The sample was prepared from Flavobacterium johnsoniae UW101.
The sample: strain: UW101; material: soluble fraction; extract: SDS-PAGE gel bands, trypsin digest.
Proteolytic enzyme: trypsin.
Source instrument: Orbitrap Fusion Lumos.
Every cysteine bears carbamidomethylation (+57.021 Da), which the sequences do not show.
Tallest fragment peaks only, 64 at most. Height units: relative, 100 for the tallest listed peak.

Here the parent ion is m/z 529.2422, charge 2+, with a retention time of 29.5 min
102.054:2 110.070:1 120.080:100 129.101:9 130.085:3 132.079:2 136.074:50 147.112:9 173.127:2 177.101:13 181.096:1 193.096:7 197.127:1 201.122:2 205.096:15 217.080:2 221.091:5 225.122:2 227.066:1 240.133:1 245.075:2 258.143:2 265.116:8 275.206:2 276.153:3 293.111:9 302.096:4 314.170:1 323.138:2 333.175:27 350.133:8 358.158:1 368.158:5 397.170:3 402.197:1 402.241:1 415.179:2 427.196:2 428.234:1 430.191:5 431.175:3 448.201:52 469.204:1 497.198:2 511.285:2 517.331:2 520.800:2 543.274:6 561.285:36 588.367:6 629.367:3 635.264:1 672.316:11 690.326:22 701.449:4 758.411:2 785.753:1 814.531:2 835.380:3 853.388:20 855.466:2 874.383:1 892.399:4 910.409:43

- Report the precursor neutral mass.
  The value is 1056.470 Da, the product of (m/z − 1.00728) and 2.

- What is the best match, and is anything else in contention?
  FGYELN(deam)GEK
Certainty: 0.99

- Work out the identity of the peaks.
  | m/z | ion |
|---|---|
| 147.112 | y1+ |
| 276.153 | y2+ |
| 333.175 | y3+ |
| 448.201 | y4+ |
| 561.285 | y5+ |
| 690.326 | y6+ |
| 853.388 | y7+ |
| 427.196 | y7++ |
| 910.409 | y8+ |
| 205.096 | b2+ |
| 368.158 | b3+ |
| 497.198 | b4+ |
| 129.101 | y1-H2O+ |
| 130.085 | y1-NH3+ |
| 258.143 | y2-H2O+ |
| 430.191 | y4-H2O+ |
| 431.175 | y4-NH3+ |
| 543.274 | y5-H2O+ |
| 672.316 | y6-H2O+ |
| 835.380 | y7-H2O+ |
| 892.399 | y8-H2O+ |
| 177.101 | a2+ |
| 469.204 | a4+ |
| 193.096 | int GY-CO |
| 221.091 | int GY |
| 265.116 | int YE-CO |
| 293.111 | int YE |
| 302.096 | int N(deam)GE |
| 350.133 | int GYE |
| 358.158 | int ELN(deam) |
| 415.179 | int ELN(deam)G |
| 102.054 | immonium E |
| 120.080 | immonium F |
| 136.074 | immonium Y |

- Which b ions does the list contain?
  b2, b3 and b4.